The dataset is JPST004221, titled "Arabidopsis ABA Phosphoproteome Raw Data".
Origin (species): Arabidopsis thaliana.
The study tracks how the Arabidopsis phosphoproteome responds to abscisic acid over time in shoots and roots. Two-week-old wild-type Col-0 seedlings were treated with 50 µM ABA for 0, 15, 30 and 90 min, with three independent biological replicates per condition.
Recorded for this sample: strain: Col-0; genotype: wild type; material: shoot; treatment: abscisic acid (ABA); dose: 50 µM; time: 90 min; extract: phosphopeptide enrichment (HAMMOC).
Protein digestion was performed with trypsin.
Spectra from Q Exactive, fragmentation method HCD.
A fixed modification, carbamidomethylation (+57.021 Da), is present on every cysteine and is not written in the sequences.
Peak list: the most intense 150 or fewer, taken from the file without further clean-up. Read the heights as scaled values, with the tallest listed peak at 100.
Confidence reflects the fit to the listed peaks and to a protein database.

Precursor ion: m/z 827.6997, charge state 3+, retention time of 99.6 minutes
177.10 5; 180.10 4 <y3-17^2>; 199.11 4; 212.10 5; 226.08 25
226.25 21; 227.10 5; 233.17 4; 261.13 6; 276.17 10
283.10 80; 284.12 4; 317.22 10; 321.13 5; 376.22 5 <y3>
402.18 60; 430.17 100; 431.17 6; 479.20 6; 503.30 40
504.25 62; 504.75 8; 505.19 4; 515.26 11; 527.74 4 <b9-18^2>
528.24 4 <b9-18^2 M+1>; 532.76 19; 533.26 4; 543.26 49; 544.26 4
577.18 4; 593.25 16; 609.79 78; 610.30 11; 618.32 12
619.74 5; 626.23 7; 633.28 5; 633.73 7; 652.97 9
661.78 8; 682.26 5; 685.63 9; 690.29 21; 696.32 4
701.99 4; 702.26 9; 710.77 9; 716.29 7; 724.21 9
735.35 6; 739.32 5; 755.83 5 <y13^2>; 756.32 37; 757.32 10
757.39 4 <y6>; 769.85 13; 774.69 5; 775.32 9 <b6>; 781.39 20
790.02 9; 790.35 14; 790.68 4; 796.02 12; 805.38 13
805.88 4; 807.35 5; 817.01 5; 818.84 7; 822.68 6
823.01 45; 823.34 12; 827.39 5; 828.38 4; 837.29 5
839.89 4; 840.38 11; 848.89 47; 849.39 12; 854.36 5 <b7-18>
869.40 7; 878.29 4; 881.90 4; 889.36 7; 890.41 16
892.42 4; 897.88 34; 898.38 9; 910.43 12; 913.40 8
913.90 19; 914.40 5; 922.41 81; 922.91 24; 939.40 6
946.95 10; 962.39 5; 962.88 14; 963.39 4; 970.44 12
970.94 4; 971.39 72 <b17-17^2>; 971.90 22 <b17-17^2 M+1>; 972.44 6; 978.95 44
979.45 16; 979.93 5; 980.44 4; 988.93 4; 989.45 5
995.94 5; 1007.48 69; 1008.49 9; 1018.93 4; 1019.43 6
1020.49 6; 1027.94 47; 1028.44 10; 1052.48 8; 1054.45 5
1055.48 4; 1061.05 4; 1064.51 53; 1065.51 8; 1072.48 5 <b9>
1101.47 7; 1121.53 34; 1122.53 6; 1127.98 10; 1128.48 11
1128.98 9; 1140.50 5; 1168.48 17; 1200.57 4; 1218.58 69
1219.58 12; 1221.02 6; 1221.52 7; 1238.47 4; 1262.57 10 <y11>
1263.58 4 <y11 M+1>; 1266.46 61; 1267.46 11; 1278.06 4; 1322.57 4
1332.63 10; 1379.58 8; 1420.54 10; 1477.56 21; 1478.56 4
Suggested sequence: NNFHDFPVTM[Oxidation]GGEDFSFFTQK
Confidence: 90%
PTMs: oxidation on M10; Formula: C113H153N27O35S; Error: +1.2 ppm; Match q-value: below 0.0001; Residues whose order the peaks leave open: N1-F6, P7-V8, G11-F15, S16-F18, T19-K21